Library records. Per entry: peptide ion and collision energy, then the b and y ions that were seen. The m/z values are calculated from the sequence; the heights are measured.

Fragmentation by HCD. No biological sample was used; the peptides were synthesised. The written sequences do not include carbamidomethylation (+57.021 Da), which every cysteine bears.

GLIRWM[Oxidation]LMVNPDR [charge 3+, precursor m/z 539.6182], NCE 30
171.113 87 b2
175.119 348 y1
194.103 64 y3²⁺
290.146 21 y2
387.199 777 y3
440.298 101 b4
443.752 96 b7²⁺
501.242 788 y4
509.272 113 b8²⁺
600.310 999 y5
626.377 21 b5
667.329 192 y10²⁺
723.871 543 y11²⁺
731.350 237 y6
773.413 199 b6
844.435 75 y7
886.497 264 b7
1017.537 224 b8
1116.606 29 b9

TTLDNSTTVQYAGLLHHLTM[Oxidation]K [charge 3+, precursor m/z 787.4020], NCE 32
147.113 593 y1
203.103 999 b2
294.148 193 y2
395.196 352 y3
431.214 230 b4
508.280 108 y4
545.257 98 b5
568.816 82 y10²⁺
645.339 538 y5
650.348 212 y11²⁺
714.377 309 y12²⁺
763.911 247 y13²⁺
782.398 587 y6
814.435 399 y14²⁺
864.959 557 y15²⁺
895.482 238 y7
908.475 267 y16²⁺
965.496 328 y17²⁺
983.505 82 b18²⁺
1023.010 452 y18²⁺
1065.587 459 y9
1079.552 362 y19²⁺
1136.625 455 y10
1299.688 421 y11
1427.746 283 y12

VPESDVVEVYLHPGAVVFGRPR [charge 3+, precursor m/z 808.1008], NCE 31
175.119 203 y1
197.128 415 b2
272.172 104 y2
326.171 245 b3
413.203 69 b4
528.230 461 b5
528.309 494 y10²⁺
596.839 213 y11²⁺
627.298 333 b6
632.363 42 y5
653.381 117 y12²⁺
684.346 60 b12²⁺
726.367 93 b7
731.431 37 y6
734.912 510 y13²⁺
784.446 462 y14²⁺
848.968 974 y15²⁺
855.409 197 b8
898.502 999 y16²⁺
948.036 387 y17²⁺
1005.550 253 y18²⁺
1049.066 685 y19²⁺
1055.611 279 y10
1113.587 527 y20²⁺
1162.113 214 y21²⁺

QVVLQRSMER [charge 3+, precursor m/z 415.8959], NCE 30
175.119 201 y1
228.134 16 b2
304.162 12 y2
339.671 65 y5²⁺
403.701 356 y6²⁺
435.202 12 y3
460.243 805 y7²⁺
509.777 999 y8²⁺
522.234 82 y4
536.284 11 b9²⁺
559.311 149 y9²⁺

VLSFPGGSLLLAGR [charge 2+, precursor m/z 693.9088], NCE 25
175.119 4 y1
213.160 222 b2
232.140 25 y2
300.192 169 b3
303.178 35 y3
416.262 29 y4
447.260 59 b4
470.782 500 y10²⁺
529.346 20 y5
544.313 202 b5
544.317 202 y11²⁺
587.833 32 y12²⁺
601.334 5 b6
642.430 13 y6
644.375 27 y13²⁺
658.356 3 b7
729.462 15 y7
745.388 3 b8
786.483 28 y8
843.505 75 y9
858.472 2 b9
940.557 999 y10
971.556 4 b10
1084.640 3 b11
1087.626 45 y11
1155.677 2 b12
1174.658 201 y12
1287.742 4 y13

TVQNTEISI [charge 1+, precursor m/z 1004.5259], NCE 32
201.123 769 b2
219.134 260 y2
329.182 999 b3
332.218 69 y3
443.225 518 b4
544.273 526 b5
673.315 321 b6
786.399 164 b7

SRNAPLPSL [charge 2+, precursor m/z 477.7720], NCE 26
132.102 41 y1
215.114 2 b4²⁺
219.134 38 y2
244.140 5 b2
263.640 34 b5²⁺
316.187 541 y3
320.182 25 b6²⁺
358.183 3 b3
368.709 80 b7²⁺
412.225 30 b8²⁺
429.220 43 b4
429.271 3 y4
639.357 999 b6
823.442 58 b8

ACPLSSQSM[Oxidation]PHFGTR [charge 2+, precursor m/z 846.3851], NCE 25
175.119 25 y1
232.075 143 b2
329.128 22 b3
333.188 105 y3
442.212 75 b4
480.257 58 y4
529.244 21 b5
625.783 53 y11²⁺
714.368 227 y6
730.851 999 y13²⁺
744.334 16 b7
810.867 25 y14²⁺
831.367 15 b8
861.404 18 y7
948.436 83 y8
978.402 57 b9
1076.494 49 y9
1163.526 94 y10
1250.558 122 y11
1359.582 25 b12
1460.695 103 y13

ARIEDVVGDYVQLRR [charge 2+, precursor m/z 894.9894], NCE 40
175.119 999 y1
228.146 133 b2
470.272 192 b4
585.299 638 b5
602.844 96 y10²⁺
684.367 115 b6
781.420 41 y13²⁺
783.436 68 b7
807.934 95 b14²⁺
834.494 125 y6
840.457 33 b8
955.484 560 b9
1118.548 83 b10
1204.680 66 y10
1217.616 99 b11
1319.707 43 y11
1614.860 37 b14

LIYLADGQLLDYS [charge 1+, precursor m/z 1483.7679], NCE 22
227.175 7 b2
390.239 56 b3
497.224 13 y4
503.323 51 b4
574.360 116 b5
610.308 26 y5
689.387 137 b6
738.367 53 y6
746.408 51 b7
795.388 108 y7
874.467 659 b8
910.415 110 y8
981.452 136 y9
987.551 999 b9
1094.536 88 y10
1100.635 617 b10
1215.662 607 b11
1257.600 145 y11
1378.725 497 b12

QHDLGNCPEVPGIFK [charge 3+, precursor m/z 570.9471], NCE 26
147.113 83 y1
266.125 15 b2
281.173 66 y5²⁺
294.181 89 y2
333.154 268 b6²⁺
381.152 14 b3
413.169 134 b7²⁺
443.755 687 y8²⁺
494.236 50 b4
523.771 136 y9²⁺
526.217 85 b9²⁺
551.257 106 b5
561.340 725 y5
652.788 18 b12²⁺
660.408 246 y6
665.300 314 b6
789.451 144 y7
825.331 220 b7
886.503 999 y8
1051.426 25 b9

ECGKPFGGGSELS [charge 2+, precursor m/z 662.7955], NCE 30
106.050 46 y1
219.134 706 y2
290.081 370 b2
347.102 71 b3
348.177 35 y3
435.209 11 y4
445.695 18 b9²⁺
489.211 149 b10²⁺
553.732 234 b11²⁺
572.250 27 b5
606.273 57 y7
610.274 22 b12²⁺
719.318 68 b6
753.341 18 y8
776.340 36 b7
833.361 69 b8
850.394 259 y9
890.383 91 b9
977.415 251 b10
1035.510 284 y11
1106.457 999 b11
1195.541 15 y12
1219.541 22 b12